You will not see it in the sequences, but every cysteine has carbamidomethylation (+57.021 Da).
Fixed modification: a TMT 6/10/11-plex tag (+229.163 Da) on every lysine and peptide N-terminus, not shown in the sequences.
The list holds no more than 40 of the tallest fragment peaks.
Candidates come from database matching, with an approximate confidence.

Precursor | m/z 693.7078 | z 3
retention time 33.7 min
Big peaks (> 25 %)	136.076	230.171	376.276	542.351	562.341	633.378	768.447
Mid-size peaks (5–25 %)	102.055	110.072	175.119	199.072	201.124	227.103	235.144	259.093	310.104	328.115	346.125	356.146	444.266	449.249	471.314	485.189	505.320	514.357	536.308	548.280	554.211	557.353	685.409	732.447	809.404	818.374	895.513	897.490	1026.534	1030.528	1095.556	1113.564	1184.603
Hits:
1) LGAAPEEESAYVAGEK - 0.99
Modified residues: only the fixed ones
Elemental formula: C86[13C]8H149N19[15N]2O31
Mass error: +3.8 ppm
Backbone bonds with an ion: 12 of 15
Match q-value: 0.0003
Protein: NSFL1 cofactor p47 (NSFL1C, Q9UNZ2)
Organism: Homo sapiens
Measured neutral mass: 2078.102 Da
Stretches of unproven order: L1-A3, P5-E6
Peak identities:
imm E 102.055
imm Y 136.076
internal PE 227.103
cleaved tag 230.171
internal EE 259.093
internal EES-H2O 328.115
internal EES 346.125
internal PEE 356.146
y1 376.276
b3 471.314
internal PEEE 485.189
y2 505.320
a4 514.357
b4 542.351
y3 562.341
y4 633.378
y5 732.447
b6 768.447
y6 895.513
b7 897.490
b8 1026.534
b9-H2O 1095.556
b9 1113.564
b10 1184.603

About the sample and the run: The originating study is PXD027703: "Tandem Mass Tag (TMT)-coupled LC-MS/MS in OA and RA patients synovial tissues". The biological source of the sample is Homo sapiens. Sample details: run type: fraction series; material: synovial tissue; mixed groups: rheumatoid arthritis pools and osteoarthritis pools; extract: high pH reversed-phase peptide fraction. Digestion: trypsin. Instrument and fragmentation method: Q Exactive, HCD.